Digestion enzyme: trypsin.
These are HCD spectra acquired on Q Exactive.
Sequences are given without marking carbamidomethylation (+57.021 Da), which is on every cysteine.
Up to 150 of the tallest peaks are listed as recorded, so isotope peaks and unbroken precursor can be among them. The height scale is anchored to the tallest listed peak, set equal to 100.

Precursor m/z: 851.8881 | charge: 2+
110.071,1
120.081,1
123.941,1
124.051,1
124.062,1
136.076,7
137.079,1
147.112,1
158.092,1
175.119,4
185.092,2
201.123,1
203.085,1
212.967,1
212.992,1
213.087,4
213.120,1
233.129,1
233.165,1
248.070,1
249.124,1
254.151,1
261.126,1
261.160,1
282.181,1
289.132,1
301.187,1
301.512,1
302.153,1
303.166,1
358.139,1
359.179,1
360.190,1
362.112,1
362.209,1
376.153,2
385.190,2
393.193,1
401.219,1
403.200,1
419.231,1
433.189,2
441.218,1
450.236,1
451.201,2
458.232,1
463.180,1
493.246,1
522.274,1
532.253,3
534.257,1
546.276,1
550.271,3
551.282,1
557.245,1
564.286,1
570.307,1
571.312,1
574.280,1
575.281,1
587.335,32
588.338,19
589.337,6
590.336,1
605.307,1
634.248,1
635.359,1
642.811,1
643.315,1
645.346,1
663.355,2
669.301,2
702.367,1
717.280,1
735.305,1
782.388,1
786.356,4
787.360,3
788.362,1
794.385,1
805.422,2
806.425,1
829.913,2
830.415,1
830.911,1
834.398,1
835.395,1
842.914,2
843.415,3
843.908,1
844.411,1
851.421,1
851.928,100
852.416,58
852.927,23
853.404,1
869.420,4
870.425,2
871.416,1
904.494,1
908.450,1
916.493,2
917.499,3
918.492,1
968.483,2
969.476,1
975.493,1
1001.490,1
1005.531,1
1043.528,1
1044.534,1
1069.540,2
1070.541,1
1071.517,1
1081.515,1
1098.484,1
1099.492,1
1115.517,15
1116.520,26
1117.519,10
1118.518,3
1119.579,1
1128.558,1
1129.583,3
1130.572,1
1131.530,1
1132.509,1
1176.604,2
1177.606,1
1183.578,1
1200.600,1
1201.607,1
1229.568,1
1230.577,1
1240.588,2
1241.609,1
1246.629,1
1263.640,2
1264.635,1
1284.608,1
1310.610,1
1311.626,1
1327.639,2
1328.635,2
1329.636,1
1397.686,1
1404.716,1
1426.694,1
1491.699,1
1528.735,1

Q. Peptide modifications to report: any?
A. Yes, it is modified: oxidation on M14.

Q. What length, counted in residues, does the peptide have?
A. Residues: 15.

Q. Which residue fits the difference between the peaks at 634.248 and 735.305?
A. That is a gap of 101.057, so it matches threonine (T) (residue mass 101.048).

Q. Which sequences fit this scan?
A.
#1 DPYSGNTVSLFEAM[+15.9949]R 0.99

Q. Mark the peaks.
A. 120.081: imm. F; 136.076: imm. Y; 137.079: imm. Y M+1; 158.092: y1-NH3; 175.119: y1; 185.092: a2; 213.087: b2; 358.139: b3-H2O; 376.153: b3; 393.193: y3; 463.180: b4; 605.307: y5-CH4SO; 634.248: b6; 669.301: y5; 717.280: b7-H2O; 735.305: b7; 782.388: y6; 794.385: y14++; 805.422: y7-CH4SO; 806.425: y7-CH4SO M+1; 869.420: y7; 870.425: y7 M+1; 904.494: y8-CH4SO; 968.483: y8; 1069.540: y9; 1070.541: y9 M+1; 1119.579: y10-CH4SO; 1176.604: y11-CH4SO; 1177.606: y11-CH4SO M+1; 1183.578: y10; 1240.588: y11; 1263.640: y12-CH4SO; 1264.635: y12-CH4SO M+1; 1310.610: b12; 1327.639: y12; 1328.635: y12 M+1; 1329.636: y12 M+2; 1426.694: y13-CH4SO